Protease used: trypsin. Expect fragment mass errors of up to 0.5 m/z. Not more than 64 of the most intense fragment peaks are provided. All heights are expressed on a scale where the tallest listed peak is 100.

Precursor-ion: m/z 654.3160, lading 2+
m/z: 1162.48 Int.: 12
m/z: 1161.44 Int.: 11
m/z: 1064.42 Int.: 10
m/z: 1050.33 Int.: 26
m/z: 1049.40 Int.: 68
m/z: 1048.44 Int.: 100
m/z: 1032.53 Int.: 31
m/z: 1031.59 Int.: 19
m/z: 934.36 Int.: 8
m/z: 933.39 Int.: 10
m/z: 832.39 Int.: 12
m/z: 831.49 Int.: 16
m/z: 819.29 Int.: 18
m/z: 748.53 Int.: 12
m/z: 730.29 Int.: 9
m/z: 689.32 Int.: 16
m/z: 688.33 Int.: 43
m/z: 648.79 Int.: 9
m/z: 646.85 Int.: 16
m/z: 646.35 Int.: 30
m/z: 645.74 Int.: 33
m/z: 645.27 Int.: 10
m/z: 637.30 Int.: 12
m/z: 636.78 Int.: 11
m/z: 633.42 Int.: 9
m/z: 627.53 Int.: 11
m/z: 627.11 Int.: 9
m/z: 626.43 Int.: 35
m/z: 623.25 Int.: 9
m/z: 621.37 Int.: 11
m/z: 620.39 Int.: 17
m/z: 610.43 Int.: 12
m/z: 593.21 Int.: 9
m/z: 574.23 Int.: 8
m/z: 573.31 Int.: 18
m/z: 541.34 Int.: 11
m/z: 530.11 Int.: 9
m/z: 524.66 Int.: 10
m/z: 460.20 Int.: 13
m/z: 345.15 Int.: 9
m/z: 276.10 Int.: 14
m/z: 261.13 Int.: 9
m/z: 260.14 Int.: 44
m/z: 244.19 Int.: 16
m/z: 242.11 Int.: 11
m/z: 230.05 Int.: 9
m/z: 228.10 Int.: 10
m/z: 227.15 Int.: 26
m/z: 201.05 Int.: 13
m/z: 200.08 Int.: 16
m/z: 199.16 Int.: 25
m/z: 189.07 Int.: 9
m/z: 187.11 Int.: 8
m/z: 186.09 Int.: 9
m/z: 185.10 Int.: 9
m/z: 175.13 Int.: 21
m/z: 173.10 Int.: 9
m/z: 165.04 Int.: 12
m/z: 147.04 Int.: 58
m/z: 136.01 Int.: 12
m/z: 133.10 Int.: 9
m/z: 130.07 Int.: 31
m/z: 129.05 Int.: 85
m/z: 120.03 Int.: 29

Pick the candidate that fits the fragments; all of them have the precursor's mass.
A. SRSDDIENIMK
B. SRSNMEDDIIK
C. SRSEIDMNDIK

C, which is SRSEIDMNDIK. Tally of matched b and y ions: 5 for A, 8 for B and 15 for C.

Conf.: near certain, 99%
Ion assignments: 147.04 is y1 +K | 260.14 is y2 +I | 620.39 is y5 +MND | 1064.42 is y9 | 244.19 is b2 +SR | 460.20 is b4 +SE | 573.31 is b5 +I | 688.33 is b6 +D | 819.29 is b7 +M | 933.39 is b8 +N | 1048.44 is b9 +D | 1161.44 is b10 +I | 129.05 is y1-H2O | 242.11 is y2-H2O | 227.15 is b2-NH3 | 645.74 is prec-H2O++ | 574.23 is b5 M+1 | 689.32 is b6 M+1 | 1049.40 is b9 M+1